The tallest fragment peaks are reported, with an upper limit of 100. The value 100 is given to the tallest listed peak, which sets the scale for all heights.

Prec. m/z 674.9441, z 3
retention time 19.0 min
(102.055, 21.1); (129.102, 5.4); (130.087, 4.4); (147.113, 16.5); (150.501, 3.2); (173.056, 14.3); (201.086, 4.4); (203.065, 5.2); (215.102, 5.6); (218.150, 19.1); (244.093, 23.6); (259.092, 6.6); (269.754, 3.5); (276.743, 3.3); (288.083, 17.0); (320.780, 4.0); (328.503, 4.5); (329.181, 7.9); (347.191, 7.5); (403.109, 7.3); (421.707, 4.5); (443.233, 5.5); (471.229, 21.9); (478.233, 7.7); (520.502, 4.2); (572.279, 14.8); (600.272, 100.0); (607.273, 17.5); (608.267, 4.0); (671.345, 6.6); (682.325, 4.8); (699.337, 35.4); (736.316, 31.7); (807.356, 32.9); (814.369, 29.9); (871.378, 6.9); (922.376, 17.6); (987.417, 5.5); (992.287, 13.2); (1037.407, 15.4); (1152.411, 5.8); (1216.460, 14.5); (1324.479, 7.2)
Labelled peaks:
y_1 +K 147.113
y_2 +A 218.150
y_3 +E 347.191
y_4 +M 478.233
y_5 +E 607.273
y_6 +E 736.316
y_7 +A 807.356
y_8 +D 922.376
y_9 +D 1037.407
y_12 +DGD 1324.479
b_4 471.229
b_5 +E 600.272
b_6 +V 699.337
b_7 +D 814.369
b_8 +G 871.378
b_11 +DDD 1216.460
y_1-H2O 129.102
y_1-NH3 130.087
y_3-H2O 329.181
b_6-NH3 682.325
a_4 443.233
a_5 572.279
a_6 671.345
int DG 173.056
int AE 201.086
int VD 215.102
int EN 244.093
int EE 259.092
int DGD 288.083
int DGDD 403.109
imm. E 102.055
Matches:
* RENAEVDGDDDAEEMEAK: 99%
Modified residues: none
Theoretical neutral mass: 2021.8120 Da
Intensity explained: 90%
Bonds covered: 14 of 17
Organism: Homo sapiens
Neutral mass: 2021.810 Da
Order not fixed by the main ion series: R1-A4

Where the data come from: The sample is from Homo sapiens. Precursor fragmentation: HCD.